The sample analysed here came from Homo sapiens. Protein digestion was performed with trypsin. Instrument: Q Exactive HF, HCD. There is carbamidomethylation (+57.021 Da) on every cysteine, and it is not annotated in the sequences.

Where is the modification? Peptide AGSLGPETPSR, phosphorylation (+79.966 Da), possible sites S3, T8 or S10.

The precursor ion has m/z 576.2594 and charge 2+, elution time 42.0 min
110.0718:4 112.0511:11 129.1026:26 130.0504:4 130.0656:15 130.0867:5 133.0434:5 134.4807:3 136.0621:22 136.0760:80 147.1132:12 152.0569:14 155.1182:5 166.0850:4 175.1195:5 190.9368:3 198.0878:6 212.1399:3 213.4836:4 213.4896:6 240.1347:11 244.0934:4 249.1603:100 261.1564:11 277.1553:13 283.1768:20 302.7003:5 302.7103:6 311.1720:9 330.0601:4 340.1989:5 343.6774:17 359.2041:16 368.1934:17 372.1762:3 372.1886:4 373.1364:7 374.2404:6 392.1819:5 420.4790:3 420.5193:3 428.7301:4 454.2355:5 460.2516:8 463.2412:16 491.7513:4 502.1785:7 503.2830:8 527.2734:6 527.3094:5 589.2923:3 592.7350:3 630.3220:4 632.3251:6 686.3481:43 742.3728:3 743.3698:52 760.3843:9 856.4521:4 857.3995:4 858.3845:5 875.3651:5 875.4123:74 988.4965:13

S3 is the modified position, so the peptide reads AGS[+79.9663]LGPETPSR. Compatible with y6²⁺ at 343.6774, y6 at 686.3481 and y7 at 743.3698: S3. Not compatible: T8. The evidence from y6²⁺ at 343.6774, y6 at 686.3481 and y7 at 743.3698 fits S3 and not S10.

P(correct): 99%
Peak identities:
y7	743.37
y6	686.35
y6²⁺	343.68
b5-H3PO4	368.19
y9-H3PO4²⁺	463.24
y3	359.20
b4-H3PO4	311.17
y4	460.25
b3-H3PO4	198.09
precursor-H3PO4²⁺	527.27
y1	175.12
y7²⁺	372.19
y8²⁺	428.73
y10-H3PO4²⁺	491.75
y8	856.45
y5	589.29
Probably co-isolated: YIDQEELNK, 2+, precursor 576.28. Ions: y1 147.11, y2 261.16, b2 277.16, y3 374.24, b3 392.18, y4 503.28, y5 632.33, y6 760.38, y7 875.41, y8 988.50